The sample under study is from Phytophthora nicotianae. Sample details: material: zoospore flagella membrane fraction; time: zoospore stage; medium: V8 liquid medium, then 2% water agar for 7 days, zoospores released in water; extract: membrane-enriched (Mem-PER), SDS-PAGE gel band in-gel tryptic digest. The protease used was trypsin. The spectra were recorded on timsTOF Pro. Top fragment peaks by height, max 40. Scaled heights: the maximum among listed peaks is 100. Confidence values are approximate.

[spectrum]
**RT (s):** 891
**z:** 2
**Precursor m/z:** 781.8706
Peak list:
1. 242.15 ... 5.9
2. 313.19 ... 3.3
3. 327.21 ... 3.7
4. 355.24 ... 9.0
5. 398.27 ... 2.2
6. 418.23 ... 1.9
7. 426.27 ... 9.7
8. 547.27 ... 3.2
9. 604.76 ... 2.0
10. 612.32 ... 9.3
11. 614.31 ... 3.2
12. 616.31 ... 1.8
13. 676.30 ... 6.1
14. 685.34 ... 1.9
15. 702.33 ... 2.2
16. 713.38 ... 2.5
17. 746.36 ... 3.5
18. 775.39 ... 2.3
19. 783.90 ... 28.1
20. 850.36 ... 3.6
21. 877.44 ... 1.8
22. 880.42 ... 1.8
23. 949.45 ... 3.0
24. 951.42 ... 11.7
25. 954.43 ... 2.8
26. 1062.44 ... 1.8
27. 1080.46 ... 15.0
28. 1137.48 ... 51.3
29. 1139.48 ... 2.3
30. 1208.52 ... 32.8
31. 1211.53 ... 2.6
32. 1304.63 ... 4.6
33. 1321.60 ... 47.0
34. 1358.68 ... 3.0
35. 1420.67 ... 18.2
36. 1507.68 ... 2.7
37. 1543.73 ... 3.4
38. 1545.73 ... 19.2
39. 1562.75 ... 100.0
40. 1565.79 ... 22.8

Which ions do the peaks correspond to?
418.23 (y4), 547.27 (y5), 676.30 (y6), 850.36 (y7), 951.42 (y8), 1080.46 (y9), 1137.48 (y10), 1208.52 (y11), 604.76 (y11^2+), 1321.60 (y12), 1420.67 (y13), 746.36 (y14^2+), 242.15 (b3), 355.24 (b4), 426.27 (b5), 612.32 (b7), 713.38 (b8), 1062.44 (y9-H2O), 702.33 (y13-NH3^2+), 398.27 (a5), 1562.75 (precursor)

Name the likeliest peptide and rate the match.
AAVIAGETC[Propionamide]EEDGVK - very likely

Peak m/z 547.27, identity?
The m/z 547.27 peak is y5, meaning the last 5 residues (EDGVK), charge 1+.

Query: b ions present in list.
b3, b4, b5, b7 and b8.